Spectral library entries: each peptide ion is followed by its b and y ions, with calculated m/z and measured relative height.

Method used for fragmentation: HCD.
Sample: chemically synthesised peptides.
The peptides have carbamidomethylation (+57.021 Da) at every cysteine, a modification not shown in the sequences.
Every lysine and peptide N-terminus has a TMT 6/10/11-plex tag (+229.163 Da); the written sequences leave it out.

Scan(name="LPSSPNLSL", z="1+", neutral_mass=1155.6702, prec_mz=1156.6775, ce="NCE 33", peakList={332.218: (1, "y3"), 343.254: (100, "b1"), 440.307: (7, "b2"), 446.261: (1, "y4"), 527.339: (24, "b3"), 543.314: (31, "y5"), 614.371: (62, "b4"), 630.346: (6, "y6"), 814.430: (53, "y8"), 825.467: (23, "b6"), 938.551: (20, "b7"), 1025.583: (14, "b8")})

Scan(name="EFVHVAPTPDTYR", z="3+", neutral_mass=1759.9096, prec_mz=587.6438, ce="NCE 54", peakList={175.119: (18, "y1"), 338.182: (4, "y2"), 359.213: (82, "b1"), 371.708: (3, "b4^2"), 439.230: (16, "y3"), 505.287: (6, "b7^2"), 506.281: (100, "b2"), 554.257: (3, "y4"), 605.350: (48, "b3"), 651.310: (5, "y5"), 742.409: (3, "b4"), 849.410: (2, "y7")})

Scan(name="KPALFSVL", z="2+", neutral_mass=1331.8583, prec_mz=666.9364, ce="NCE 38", peakList={132.102: (2, "y1"), 231.170: (6, "y2"), 434.805: (44, "b4^2"), 508.339: (59, "b5^2"), 551.855: (100, "b6^2"), 587.428: (27, "b1"), 601.389: (18, "b7^2"), 746.445: (3, "y7"), 755.518: (4, "b3"), 868.602: (7, "b4"), 1015.670: (4, "b5"), 1102.703: (4, "b6")})

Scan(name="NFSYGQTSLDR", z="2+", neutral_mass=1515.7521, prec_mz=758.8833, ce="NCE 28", peakList={175.119: (100, "y1"), 290.146: (4, "y2"), 344.213: (33, "b1"), 403.230: (2, "y3"), 490.262: (5, "y4"), 491.282: (18, "b2"), 578.314: (14, "b3"), 591.310: (4, "y5"), 719.368: (2, "y6"), 741.377: (16, "b4"), 776.390: (9, "y7"), 798.398: (5, "b5"), 926.457: (8, "b6"), 939.453: (5, "y8"), 1026.485: (10, "y9"), 1027.505: (9, "b7"), 1114.537: (3, "b8"), 1173.553: (8, "y10"), 1227.621: (2, "b9"), 1342.648: (14, "b10")})

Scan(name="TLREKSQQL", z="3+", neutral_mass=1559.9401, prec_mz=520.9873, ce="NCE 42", peakList={132.102: (48, "y1"), 260.160: (33, "y2"), 300.705: (41, "b3^2"), 331.218: (91, "b1"), 365.226: (15, "b4^2"), 444.302: (100, "b2"), 559.330: (37, "y7^2"), 587.371: (63, "b6^2"), 615.872: (41, "y8^2"), 651.401: (30, "b7^2"), 729.446: (39, "b4"), 832.509: (13, "y5"), 961.552: (15, "y6"), 1117.653: (11, "y7")})

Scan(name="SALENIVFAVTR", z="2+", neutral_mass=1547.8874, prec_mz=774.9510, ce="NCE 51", peakList={175.119: (49, "y1"), 276.167: (11, "y2"), 317.202: (52, "b1"), 375.235: (4, "y3"), 388.239: (59, "b2"), 446.272: (7, "y4"), 501.323: (45, "b3"), 593.341: (5, "y5"), 630.366: (68, "b4"), 692.409: (3, "y6"), 744.409: (100, "b5"), 805.493: (1, "y7"), 857.493: (17, "b6"), 919.536: (2, "y8"), 956.561: (3, "b7")})

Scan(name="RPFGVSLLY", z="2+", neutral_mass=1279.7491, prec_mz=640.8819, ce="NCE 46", peakList={182.081: (57, "y1"), 295.165: (14, "y2"), 344.211: (56, "b4^2"), 386.271: (93, "b1"), 393.745: (31, "b5^2"), 437.261: (100, "b6^2"), 493.803: (12, "b7^2"), 630.393: (11, "b3"), 687.414: (44, "b4"), 786.482: (36, "b5"), 873.514: (82, "b6"), 986.598: (11, "b7")})